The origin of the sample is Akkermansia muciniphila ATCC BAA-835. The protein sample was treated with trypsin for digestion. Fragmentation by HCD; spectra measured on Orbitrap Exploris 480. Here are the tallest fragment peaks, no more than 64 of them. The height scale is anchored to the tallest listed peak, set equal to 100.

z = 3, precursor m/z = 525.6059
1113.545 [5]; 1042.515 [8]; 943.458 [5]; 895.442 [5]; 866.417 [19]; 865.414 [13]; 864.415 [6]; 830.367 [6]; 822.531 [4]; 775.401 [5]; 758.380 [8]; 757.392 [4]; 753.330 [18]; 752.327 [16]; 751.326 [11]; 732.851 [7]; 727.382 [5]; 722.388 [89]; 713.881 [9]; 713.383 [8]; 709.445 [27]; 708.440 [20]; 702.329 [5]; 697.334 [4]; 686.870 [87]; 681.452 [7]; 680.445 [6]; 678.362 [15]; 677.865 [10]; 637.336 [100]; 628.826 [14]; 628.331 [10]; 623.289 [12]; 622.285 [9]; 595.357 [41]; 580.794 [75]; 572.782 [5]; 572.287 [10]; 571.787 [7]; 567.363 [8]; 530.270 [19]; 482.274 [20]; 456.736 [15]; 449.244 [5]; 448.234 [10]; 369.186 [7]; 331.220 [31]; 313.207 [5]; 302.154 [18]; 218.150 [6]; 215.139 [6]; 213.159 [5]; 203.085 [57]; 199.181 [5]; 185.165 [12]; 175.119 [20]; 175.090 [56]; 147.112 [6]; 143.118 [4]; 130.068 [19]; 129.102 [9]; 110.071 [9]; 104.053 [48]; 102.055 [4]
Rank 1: MAVITFHSLEDRR
Conf.: 0.90
Mods: none | Elemental formula: C68H111N21O20S | Calculated monoisotopic mass: 1573.8035 Da | Share of listed intensity explained: 68% | Backbone bonds with an ion: 9 of 12 | Protein match: Ribosomal RNA small subunit methyltransferase H (rsmH, B2UPL0) | Species: Akkermansia muciniphila
Ion assignments: 175.119 (y1) | 331.220 (y2) | 775.401 (y6) | 456.736 (y7²⁺) | 530.270 (y8²⁺) | 580.794 (y9²⁺) | 637.336 (y10²⁺) | 686.870 (y11²⁺) | 722.388 (y12²⁺) | 203.085 (b2) | 302.154 (b3) | 313.207 (y2-H2O) | 757.392 (y6-H2O) | 758.380 (y6-NH3) | 895.442 (y7-NH3) | 1042.515 (y8-NH3) | 571.787 (y9-H2O²⁺) | 628.331 (y10-H2O²⁺) | 628.826 (y10-NH3²⁺) | 677.865 (y11-H2O²⁺) | 678.362 (y11-NH3²⁺) | 713.383 (y12-H2O²⁺) | 713.881 (y12-NH3²⁺) | 175.090 (a2) | 185.165 (int(VI-CO)) | 213.159 (int(VI)) | 215.139 (int(IT)) | 102.055 (Imm-E) | 104.053 (Imm-M) | 110.071 (Imm-H)